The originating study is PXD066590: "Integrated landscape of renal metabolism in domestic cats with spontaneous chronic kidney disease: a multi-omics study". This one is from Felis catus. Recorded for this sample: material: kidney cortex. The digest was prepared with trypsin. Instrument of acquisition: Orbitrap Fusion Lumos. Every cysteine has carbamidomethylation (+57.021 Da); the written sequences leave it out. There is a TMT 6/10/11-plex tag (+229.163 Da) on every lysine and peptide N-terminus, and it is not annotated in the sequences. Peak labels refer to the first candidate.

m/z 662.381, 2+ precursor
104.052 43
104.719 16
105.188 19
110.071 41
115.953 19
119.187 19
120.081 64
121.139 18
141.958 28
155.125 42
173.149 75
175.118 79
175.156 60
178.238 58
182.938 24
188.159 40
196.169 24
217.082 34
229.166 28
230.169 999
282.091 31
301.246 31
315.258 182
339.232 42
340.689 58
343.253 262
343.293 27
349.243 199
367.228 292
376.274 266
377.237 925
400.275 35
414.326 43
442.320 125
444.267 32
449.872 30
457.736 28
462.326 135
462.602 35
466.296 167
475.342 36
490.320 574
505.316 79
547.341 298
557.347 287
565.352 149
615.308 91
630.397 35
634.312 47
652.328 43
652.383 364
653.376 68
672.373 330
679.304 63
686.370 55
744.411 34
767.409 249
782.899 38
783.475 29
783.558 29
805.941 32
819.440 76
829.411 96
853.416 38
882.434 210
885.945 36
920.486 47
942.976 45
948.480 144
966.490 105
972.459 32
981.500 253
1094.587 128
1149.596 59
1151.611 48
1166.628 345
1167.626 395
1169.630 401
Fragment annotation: {"immonium F": 120.081, "tag ion": 230.169, "a1": 315.258, "b1": 343.253, "y1": 376.274, "a2": 414.326, "b2": 442.320, "y2": 505.316, "b3": 557.347, "y3": 652.383, "p-H2O++": 653.376, "b4": 672.373, "y4": 767.409, "b5": 819.440, "y5": 882.434, "a6": 920.486, "b6": 948.480, "y6": 981.500}
Leading candidate: LVDDFEK, probability 99%
Modifications: only the fixed ones | Monoisotopic mass: 1322.7488 Da | Bond coverage: 6 of 6 | Cleavage: one end was not made by the enzyme